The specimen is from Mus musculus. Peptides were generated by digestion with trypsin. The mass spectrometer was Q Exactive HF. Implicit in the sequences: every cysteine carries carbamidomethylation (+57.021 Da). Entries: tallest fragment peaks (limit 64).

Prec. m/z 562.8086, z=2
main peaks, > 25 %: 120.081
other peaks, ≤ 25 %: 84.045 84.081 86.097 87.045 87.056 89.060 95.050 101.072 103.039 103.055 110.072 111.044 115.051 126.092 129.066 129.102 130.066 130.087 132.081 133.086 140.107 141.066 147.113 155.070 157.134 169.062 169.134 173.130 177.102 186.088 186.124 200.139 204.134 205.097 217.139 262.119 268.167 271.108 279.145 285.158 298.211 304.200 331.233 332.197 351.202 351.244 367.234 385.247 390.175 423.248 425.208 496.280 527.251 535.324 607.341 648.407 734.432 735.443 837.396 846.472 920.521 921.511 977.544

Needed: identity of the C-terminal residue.
Lysine, symbol K.

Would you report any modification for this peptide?
Yes, the peptide bears propionylation on K7.

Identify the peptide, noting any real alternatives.
FGGQSLK[+56.0262]FGK [90%]

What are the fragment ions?
m/z 84.045: immonium Q-17
m/z 84.081: immonium K-17
m/z 86.097: immonium L/I
m/z 87.056: internal-GG-28
m/z 101.072: immonium Q
m/z 115.051: internal-GG
m/z 120.081: immonium F
m/z 129.102: y1-18
m/z 130.087: y1-17
m/z 147.113: y1
m/z 177.102: a2
m/z 186.088: internal-GQ
m/z 186.124: y2-18
m/z 204.134: y2
m/z 205.097: b2
m/z 262.119: b3
m/z 298.211: internal-LK[+56.0262]
m/z 304.200: internal-K[+56.0262]F-28
m/z 332.197: internal-K[+56.0262]F
m/z 351.202: y3
m/z 367.234: internal-SLK[+56.0262]-18
m/z 385.247: internal-SLK[+56.0262]
m/z 390.175: b4
m/z 423.248: y7-18^2+
m/z 535.324: y4
m/z 648.407: y5
m/z 735.443: y6
m/z 846.472: y7-17
m/z 920.521: y8
m/z 977.544: y9

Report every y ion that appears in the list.
y1, y2, y3, y4, y5, y6, y8 and y9.

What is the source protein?
Succinate dehydrogenase [ubiquinone] flavoprotein subunit, mitochondrial (Sdha, Q8K2B3), residues 173 to 182.